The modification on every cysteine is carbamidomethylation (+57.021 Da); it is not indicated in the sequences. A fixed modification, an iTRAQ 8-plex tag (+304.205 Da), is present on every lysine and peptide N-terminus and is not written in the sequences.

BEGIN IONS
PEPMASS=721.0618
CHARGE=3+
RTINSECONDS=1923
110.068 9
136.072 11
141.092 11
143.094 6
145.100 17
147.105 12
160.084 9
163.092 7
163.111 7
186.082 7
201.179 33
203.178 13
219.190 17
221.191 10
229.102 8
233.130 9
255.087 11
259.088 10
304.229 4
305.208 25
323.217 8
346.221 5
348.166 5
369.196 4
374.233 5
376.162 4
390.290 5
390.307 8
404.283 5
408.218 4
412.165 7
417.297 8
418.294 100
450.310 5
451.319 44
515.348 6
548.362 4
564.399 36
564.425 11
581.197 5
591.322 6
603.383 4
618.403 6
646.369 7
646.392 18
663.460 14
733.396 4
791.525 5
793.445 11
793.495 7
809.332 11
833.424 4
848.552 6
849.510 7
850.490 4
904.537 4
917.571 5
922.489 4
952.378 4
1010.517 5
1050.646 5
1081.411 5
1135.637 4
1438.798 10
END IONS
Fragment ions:
y1	451.32
y2	564.40
y3	663.46
y4	791.53
y5	848.55
b1	418.29
b2	515.35
b3	646.39
b4	793.45
b5	850.49
b6	1010.52
y6-H2O	917.57
a1	390.31
a3	618.40
Proposed peptides:
1. LPMFGCTDSGQVIK (prob. 0.99)
Molecular formula: C81[13C]14H157N23[15N]2O27S2; Calculated monoisotopic mass: 2160.1533 Da; Mass error: +4.8 ppm; Matched intensity: 39%; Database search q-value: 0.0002; Organism: Arachis hypogaea; Order not fixed by the main ion series: T7-S9

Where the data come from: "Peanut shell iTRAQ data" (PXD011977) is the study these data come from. Species: Arachis hypogaea. Recorded for this sample: run type: fraction series; material: shell; extract: high-pH reversed-phase peptide fraction; itraq channels: mixed treatment conditions. Proteins were subjected to digestion with trypsin. The instrument in this experiment was TripleTOF 5600.